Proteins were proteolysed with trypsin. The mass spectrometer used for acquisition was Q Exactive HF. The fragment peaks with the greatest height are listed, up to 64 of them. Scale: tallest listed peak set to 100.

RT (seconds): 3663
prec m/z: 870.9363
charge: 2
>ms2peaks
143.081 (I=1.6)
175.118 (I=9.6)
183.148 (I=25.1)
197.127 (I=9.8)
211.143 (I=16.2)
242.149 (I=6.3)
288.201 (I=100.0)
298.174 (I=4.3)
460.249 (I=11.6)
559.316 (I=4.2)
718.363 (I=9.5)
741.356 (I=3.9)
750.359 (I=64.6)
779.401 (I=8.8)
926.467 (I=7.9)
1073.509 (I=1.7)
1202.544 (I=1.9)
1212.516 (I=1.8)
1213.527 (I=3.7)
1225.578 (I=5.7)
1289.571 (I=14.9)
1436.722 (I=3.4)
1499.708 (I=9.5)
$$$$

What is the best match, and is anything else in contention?
AAVPLSEM(+15.99)FGYVGDLR (firm, 99%)

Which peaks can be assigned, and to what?
143.081 (b2), 175.118 (y1), 183.148 (internal PL-CO), 197.127 (internal VP), 211.143 (internal PL), 242.149 (b3), 288.201 (y2), 298.174 (internal PLS), 460.249 (y4), 559.316 (y5), 718.363 (y13-CH4SO++), 741.356 (y13-H2O++), 750.359 (y13++), 779.401 (y7), 926.467 (y8), 1073.509 (y9), 1202.544 (y10), 1225.578 (y11-CH4SO), 1289.571 (y11), 1499.708 (y13)